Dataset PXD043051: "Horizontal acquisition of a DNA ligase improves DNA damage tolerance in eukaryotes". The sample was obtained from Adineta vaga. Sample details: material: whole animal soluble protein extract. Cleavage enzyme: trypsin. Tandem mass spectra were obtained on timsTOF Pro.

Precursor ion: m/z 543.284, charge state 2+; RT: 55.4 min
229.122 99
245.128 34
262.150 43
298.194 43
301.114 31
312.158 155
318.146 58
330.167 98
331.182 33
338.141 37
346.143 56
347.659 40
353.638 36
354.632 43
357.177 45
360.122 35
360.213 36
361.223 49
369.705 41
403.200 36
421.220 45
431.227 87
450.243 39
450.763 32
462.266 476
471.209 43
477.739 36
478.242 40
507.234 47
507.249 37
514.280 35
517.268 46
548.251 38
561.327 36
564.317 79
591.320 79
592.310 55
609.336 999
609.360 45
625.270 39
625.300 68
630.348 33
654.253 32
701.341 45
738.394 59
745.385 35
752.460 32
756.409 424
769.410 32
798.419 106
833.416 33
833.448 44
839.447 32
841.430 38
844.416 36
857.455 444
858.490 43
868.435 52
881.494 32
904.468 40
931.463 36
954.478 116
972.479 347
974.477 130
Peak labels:
mz,ion
262.150,y2
462.266,y4
609.336,y5
756.409,y6
857.455,y7
972.479,y8
229.122,b2
330.167,b3
245.128,y2-NH3
591.320,y5-H2O
592.310,y5-NH3
738.394,y6-H2O
369.705,y6-H2O(2+)
839.447,y7-H2O
954.478,y8-H2O
477.739,y8-H2O(2+)
312.158,b3-H2O
478.242,y8-H2O(2+) M+1
Best candidate: LDTFFSISR, almost certain
Mods: none
Chemical formula: C50H76N12O15
Calculated mass: 1084.5553 Da
Bonds covered: 6 of 8
Precursor neutral mass: 1084.553 Da